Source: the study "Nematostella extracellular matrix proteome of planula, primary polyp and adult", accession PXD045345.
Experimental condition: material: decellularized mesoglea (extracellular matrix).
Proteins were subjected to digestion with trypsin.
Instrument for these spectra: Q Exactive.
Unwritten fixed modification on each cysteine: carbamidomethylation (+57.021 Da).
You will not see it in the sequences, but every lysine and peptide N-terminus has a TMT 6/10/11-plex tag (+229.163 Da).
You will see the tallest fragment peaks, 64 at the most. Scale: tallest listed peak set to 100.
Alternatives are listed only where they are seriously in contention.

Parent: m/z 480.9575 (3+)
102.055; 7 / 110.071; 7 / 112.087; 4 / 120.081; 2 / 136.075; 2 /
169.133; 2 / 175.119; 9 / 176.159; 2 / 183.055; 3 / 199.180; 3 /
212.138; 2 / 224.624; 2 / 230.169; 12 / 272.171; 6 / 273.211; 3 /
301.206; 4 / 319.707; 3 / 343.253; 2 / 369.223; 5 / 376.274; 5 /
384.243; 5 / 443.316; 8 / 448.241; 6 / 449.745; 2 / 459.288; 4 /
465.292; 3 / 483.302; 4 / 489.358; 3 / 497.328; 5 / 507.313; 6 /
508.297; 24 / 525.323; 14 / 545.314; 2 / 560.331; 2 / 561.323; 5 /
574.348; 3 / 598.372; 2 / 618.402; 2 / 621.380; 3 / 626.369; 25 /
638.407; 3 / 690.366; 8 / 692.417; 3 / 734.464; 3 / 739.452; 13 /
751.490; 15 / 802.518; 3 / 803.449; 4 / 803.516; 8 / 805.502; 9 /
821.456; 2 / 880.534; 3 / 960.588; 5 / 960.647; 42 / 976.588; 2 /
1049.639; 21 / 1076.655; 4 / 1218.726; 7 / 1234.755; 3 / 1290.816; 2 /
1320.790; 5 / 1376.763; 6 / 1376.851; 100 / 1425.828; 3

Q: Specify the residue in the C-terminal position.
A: R, that is, arginine.

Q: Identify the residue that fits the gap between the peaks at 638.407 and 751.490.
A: Observed difference: 113.083. Matching residue: leucine or isoleucine (L/I). Residue mass: 113.084.

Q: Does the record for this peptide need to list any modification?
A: Yes. To report: oxidation on M2.

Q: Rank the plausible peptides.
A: AM[+15.9949]IELIPRPR (prob. 0.99)

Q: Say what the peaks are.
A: immonium E 102.055, immonium R-NH3 112.087, y1 175.119, whole tag 230.169, y2 272.171, a1 273.211, b1 301.206, y5²⁺ 319.707, b2-CH4SO 384.243, b2 448.241, b3-CH4SO 497.328, y4-H2O 507.313, y4-NH3 508.297, y4 525.323, b3 561.323, y5-NH3 621.380, b4-CH4SO 626.369, y5 638.407, b4 690.366, y6-NH3 734.464, b5-CH4SO 739.452, y6 751.490, b5 803.449, y7 880.534, y8-NH3 976.588, y9-CH4SO 1076.655

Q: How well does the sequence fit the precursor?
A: The error is +1.5 ppm, given a calculated m/z of 480.9568.

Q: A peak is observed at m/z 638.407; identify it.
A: m/z 638.407 is identified as y5, representing the last 5 residues (IPRPR), charge 1+.

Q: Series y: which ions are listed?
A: y1, y2, y4, y5, y6 and y7.

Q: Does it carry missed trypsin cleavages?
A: Zero missed sites.